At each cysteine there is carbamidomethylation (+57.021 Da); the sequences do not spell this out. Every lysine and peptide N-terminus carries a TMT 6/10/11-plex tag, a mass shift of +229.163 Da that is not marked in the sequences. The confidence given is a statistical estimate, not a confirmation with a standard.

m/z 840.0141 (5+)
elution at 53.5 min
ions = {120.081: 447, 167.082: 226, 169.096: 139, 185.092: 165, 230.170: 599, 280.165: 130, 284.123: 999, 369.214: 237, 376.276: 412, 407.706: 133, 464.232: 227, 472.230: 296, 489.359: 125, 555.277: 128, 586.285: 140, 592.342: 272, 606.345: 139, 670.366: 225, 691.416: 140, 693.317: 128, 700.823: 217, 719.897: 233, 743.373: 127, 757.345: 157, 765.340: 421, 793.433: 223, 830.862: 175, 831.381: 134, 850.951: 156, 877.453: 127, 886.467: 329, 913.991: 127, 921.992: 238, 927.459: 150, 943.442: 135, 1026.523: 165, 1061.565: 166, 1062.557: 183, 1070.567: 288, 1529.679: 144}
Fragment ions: none
Assignment: not identified
Neutral mass: 4195.034 Da

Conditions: The sample was taken from Homo sapiens. Sample details: material: vitreous humor. The protease used was trypsin. MS instrument: Orbitrap Exploris 480 | fragmentation: HCD.